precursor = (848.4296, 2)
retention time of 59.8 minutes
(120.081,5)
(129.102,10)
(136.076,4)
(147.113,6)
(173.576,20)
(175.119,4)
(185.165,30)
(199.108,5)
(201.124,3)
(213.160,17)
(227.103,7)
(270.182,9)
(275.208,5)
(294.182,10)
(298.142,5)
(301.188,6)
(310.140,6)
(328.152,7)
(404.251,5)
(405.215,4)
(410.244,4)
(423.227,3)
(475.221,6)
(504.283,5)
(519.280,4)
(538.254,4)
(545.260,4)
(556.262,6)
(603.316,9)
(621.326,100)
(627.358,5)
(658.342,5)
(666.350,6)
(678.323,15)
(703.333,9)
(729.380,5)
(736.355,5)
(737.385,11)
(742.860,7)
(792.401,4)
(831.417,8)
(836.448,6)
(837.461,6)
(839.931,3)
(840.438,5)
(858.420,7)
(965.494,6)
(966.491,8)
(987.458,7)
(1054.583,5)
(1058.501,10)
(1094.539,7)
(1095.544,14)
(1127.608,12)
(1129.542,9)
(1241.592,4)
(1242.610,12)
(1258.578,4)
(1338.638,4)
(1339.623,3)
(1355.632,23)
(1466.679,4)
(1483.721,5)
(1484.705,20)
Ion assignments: 147.113 is y1+; 275.208 is y2+; 404.251 is y3+; 519.280 is y4+; 666.350 is y5+; 737.385 is y6+; 836.448 is y7+; 965.494 is y8+; 1094.539 is y9+; 1241.592 is y10+; 1355.632 is y11+; 678.323 is y11++; 1483.721 is y13+; 213.160 is b2+; 270.182 is b3+; 129.102 is y1-H2O+; 1338.638 is y11-NH3+; 1466.679 is y13-NH3+; 185.165 is a2+; 839.931 is parent-NH3++; 120.081 is imm F; 840.438 is parent-NH3++ isotope
Candidates, best first:
1. LVGANFEEVAFDEKK (99%)
Formula: C77H118N18O25
Precursor mass error: -4.1 ppm
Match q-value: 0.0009
Source protein: Protein disulfide-isomerase (P4hb, P09103)
Position in protein: 374-388
Cleavage: one end was not made by the enzyme

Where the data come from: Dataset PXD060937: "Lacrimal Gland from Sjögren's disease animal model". Sample species: Mus musculus. Lacrimal glands lysed in 8 M urea buffer, sonicated; 200 µg protein digested with trypsin/Lys-C on S-Trap; nanoLC (C18, 120 min gradient) on Orbitrap Fusion, DDA top-20 HCD, label-free quantitation. Sample conditions: material: lacrimal gland; strain: BALB/c; health: healthy control; time: 38 weeks of age; extract: urea lysate, S-Trap tryptic digest. Proteins were proteolysed with trypsin. Note that the data were acquired on Orbitrap Fusion ETD with HCD fragmentation.